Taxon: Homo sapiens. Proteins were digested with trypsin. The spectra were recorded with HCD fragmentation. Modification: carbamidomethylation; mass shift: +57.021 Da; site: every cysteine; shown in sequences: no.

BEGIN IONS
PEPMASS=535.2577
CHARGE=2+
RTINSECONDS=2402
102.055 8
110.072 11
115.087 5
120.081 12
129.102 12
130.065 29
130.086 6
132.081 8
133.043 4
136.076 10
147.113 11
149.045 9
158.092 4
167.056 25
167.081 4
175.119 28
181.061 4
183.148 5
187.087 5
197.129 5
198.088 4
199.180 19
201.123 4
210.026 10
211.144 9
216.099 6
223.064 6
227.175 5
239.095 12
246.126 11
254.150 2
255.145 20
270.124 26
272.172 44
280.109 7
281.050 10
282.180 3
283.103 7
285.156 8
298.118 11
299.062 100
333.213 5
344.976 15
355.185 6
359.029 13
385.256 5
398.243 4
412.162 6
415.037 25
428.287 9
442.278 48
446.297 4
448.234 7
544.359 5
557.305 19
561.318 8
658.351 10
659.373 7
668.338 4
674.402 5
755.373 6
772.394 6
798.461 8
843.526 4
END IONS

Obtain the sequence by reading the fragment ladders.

Precursor m/z = 535.2577, charge = 2+, neutral mass = 1068.501 Da.

For the y series, read from the C-terminus and start from water plus a proton (19.018):
y1 175.119: +156.101 = R
y2 272.172: +97.053 = P
y3 385.256: +113.084 = L/I
y4 442.278: +57.022 = G
y5 557.305: +115.027 = D
y6 658.351: +101.046 = T
y7 772.394: +114.043 = N
Going from the last y ion to the whole peptide (MH+): 297.11 = an unresolved gap

b-ion series, N-terminus onward, starting at 1.007 (a proton):
b? 298.118: +297.111 = an unresolved gap
b? 412.162: +114.044 = N

So far the sequence reads <297.111>NTDGLPR, with masses in place of the unread parts. I and L are not distinguished.

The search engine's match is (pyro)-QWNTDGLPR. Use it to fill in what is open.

(pyro)-QW weighs 297.111, for the gap of 297.111.
Peptide mass: 1068.499 Da (calculated).

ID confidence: 99%
Fragment matches:
| m/z | ion |
|---|---|
| 442.278 | y4 |
| 272.172 | y2 |
| 175.119 | y1 |
| 270.124 | a2 |
| 255.145 | y2-NH3 |
| 557.305 | y5 |
| 298.118 | b2 |
| 658.351 | y6 |
| 280.109 | b2-H2O |
| 755.373 | y7-NH3 |
| 412.162 | b3 |
| 772.394 | y7 |
| 385.256 | y3 |
| 158.092 | y1-NH3 |